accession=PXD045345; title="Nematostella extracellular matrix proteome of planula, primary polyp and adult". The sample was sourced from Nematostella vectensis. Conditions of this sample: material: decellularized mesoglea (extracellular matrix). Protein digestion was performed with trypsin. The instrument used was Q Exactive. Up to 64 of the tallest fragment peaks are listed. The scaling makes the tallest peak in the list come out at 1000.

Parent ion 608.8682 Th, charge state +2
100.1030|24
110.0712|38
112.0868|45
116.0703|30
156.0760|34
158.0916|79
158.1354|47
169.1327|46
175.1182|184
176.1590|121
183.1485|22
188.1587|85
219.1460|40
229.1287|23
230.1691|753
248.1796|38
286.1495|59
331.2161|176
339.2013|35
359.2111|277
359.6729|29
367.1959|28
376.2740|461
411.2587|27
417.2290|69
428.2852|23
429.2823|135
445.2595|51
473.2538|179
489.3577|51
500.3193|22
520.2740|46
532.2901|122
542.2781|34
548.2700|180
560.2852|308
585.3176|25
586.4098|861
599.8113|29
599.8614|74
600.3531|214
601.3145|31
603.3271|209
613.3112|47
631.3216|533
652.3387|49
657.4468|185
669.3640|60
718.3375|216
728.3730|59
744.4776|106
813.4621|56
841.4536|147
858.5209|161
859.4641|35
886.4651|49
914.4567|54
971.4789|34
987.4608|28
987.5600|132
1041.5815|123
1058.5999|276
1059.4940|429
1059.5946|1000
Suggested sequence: [+229.1629]-ENSAPIK[+229.1629]
Chance of being right: 99%
Chemical formula: C48[13C]8H95N11[15N]2O16; Monoisotopic mass: 1215.7229 Da; Precursor error: -0.9 ppm; Explained intensity: 55%; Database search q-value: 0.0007; Protein: Peripheral plasma membrane protein CASK (NEMVEDRAFT_v1g209174, A7SAA1); Position in protein: 159-165; Taxon: Nematostella vectensis; Residues the ladder does not order: none
Fragment ions:
376.2740 y1
489.3577 y2
586.4098 y3
657.4468 y4
744.4776 y5
858.5209 y6
359.2111 b1
473.2538 b2
560.2852 b3
631.3216 b4
728.3730 b5
841.4536 b6
542.2781 b3-H2O
613.3112 b4-H2O
331.2161 a1
445.2595 a2
532.2901 a3
603.3271 a4
813.4621 a6
599.8614 parent-H2O^2+
600.3531 parent-NH3^2+
230.1691 tag ion